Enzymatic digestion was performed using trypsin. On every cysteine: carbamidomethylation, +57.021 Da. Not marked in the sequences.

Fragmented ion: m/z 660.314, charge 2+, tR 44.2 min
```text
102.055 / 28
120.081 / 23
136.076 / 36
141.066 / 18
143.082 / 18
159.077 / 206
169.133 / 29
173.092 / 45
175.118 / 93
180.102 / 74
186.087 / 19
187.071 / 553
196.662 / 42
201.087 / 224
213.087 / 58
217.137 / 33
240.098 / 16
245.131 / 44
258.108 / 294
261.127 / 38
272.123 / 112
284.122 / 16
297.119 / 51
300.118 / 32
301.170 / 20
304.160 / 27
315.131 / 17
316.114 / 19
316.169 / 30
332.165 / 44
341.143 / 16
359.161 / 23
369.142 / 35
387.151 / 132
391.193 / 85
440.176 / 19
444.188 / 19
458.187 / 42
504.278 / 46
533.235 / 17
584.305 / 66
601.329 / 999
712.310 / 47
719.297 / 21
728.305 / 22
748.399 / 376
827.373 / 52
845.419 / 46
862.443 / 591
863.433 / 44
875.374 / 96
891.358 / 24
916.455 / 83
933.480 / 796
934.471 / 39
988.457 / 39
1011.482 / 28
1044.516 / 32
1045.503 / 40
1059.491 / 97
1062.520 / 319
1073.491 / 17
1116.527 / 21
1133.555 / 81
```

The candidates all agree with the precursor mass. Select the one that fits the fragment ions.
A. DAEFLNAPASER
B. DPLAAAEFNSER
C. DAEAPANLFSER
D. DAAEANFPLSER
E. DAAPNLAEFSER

The answer is D.

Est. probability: 0.99
Fragment matches:
y1 +R: 175.118
y2 +E: 304.160
y3 +S: 391.193
y4 +L: 504.278
y5 +P: 601.329
y6 +F: 748.399
y7 +N: 862.443
y8 +A: 933.480
y9 +E: 1062.520
y10 +A: 1133.555
b2 +DA: 187.071
b3 +A: 258.108
b4 +E: 387.151
b5 +A: 458.187
b7 +NF: 719.297
y5-17: 584.305
y7-17: 845.419
y8-17: 916.455
y9-18: 1044.516
y9-17: 1045.503
y10-17: 1116.527
b3-18: 240.098
b4-18: 369.142
b5-18: 440.176
a2: 159.077
internal AA: 143.082
internal AE-28: 173.092
internal AN: 186.087
internal AE: 201.087
internal AAE: 272.123
internal EAN-18: 297.119
internal EAN: 315.131
Imm-E: 102.055
Imm-F: 120.081
Another precursor seems to contribute: IM(+15.99)ALYYENMR, charge 2, m/z 660.31; its peaks: b2 261.127, b3 332.165, y5 712.310, y6 875.374, y7 988.457, y8 1059.491